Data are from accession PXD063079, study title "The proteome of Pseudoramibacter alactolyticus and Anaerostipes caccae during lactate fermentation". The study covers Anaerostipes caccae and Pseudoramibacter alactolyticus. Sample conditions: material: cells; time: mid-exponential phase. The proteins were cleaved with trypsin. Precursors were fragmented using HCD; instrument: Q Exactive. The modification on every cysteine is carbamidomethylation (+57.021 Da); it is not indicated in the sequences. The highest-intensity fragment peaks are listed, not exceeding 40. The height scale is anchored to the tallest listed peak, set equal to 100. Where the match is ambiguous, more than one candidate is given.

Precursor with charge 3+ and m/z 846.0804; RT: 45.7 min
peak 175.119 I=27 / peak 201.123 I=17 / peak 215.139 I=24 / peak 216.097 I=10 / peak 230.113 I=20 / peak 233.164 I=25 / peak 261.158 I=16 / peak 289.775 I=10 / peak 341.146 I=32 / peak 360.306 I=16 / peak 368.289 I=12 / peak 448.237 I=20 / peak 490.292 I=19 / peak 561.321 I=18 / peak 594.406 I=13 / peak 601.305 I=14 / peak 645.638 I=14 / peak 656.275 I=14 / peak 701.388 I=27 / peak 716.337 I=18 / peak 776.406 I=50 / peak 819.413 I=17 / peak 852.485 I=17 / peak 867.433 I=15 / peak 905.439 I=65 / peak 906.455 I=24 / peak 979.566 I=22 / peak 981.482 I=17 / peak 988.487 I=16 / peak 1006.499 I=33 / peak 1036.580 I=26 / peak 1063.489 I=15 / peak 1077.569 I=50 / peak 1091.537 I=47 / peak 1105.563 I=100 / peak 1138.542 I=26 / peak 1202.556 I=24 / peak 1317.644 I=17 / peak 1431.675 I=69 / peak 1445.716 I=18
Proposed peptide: FLATDRNSTVPDQWESQILCR
ID confidence: 0.99
Molecular formula: C109H170N32O36S; Intensity explained: 68%; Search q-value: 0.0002; Organism: Anaerostipes caccae; Neutral mass: 2535.219 Da
Peaks accounted for:
- b10, 1105.563
- y11, 1431.675
- b8, 905.439
- y6, 776.406
- a10, 1077.569
- y8, 1091.537
- b9, 1006.499
- int PDQ, 341.146
- y1, 175.119
- y19²⁺, 1138.542
- a2, 233.164
- y9-NH3, 1202.556
- y3, 448.237
- y4, 561.321
- y11²⁺, 716.337
- b13, 1445.716
- int TV, 201.123
- b12, 1317.644
- b9-H2O, 988.487
- b2, 261.158
- int SQ, 216.097